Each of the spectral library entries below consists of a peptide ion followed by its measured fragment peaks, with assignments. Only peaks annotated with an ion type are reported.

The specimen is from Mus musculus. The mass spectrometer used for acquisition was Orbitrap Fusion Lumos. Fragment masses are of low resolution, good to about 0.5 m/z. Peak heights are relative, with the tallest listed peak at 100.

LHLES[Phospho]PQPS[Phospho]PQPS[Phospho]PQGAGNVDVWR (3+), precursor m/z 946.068
175.1	23	y1
251.1	50	b2
364.2	47	b3
460.2	46	y3
461.1	20	y3 M+1
562.2	44	b5-H3PO4
575.2	21	y4 or b9^2
600.0	24	y11^2
674.2	18	y5
683.2	19	y12^2
787.4	40	b7-H3PO4
845.3	48	y7
846.3	17	y7 M+1
885.3	36	b7
916.4	32	y8
973.4	100	y9
974.4	46	y9 M+1
1084.5	25	y10-NH3
1101.4	35	y10
1198.4	38	y11
1199.4	20	y11 M+1
1276.5	19	b11-H3PO4
1277.4	18	b11-H3PO4 M+1
1364.6	48	y13-H3PO4
Conf.: confident